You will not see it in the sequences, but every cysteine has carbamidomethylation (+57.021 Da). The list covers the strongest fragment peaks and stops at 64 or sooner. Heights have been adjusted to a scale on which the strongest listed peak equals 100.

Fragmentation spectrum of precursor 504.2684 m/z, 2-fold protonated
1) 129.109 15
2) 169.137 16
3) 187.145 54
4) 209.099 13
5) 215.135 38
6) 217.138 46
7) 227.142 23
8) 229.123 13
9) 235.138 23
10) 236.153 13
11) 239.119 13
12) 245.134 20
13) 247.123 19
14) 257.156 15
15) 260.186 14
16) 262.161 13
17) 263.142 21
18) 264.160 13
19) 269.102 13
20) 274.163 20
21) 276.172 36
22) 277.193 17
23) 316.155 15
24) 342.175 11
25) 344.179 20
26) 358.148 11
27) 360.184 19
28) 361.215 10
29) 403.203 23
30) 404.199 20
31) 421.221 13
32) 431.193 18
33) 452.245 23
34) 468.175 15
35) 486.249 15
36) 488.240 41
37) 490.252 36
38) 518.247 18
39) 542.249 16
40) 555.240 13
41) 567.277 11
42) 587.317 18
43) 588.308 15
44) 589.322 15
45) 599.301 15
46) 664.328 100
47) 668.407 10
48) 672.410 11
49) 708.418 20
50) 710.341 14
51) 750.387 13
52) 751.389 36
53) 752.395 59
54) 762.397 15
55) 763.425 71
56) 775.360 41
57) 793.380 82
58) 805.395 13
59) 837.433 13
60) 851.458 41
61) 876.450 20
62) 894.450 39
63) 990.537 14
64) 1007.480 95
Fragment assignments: 452.245: y4; 567.277: y5 +D; 664.328: y6 +P; 793.380: y7 +E; 215.135: b2 +TL; 344.179: b3 +E; 775.360: y7-H2O; 187.145: a2; 431.193: PDFA internal
Proposed sequence: TLEPDFASK (confidence 0.90)
PTMs: none
Elemental formula: C45H70N10O16
Calculated monoisotopic mass: 1006.4971 Da
Intensity explained: 24%
Bond coverage: 4 of 8
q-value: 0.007
Neutral mass: 1006.522 Da

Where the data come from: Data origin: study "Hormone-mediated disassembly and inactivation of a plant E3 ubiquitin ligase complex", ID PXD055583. The sample originates from Arabidopsis thaliana. Enzyme: trypsin. Recorded on TripleTOF 5600.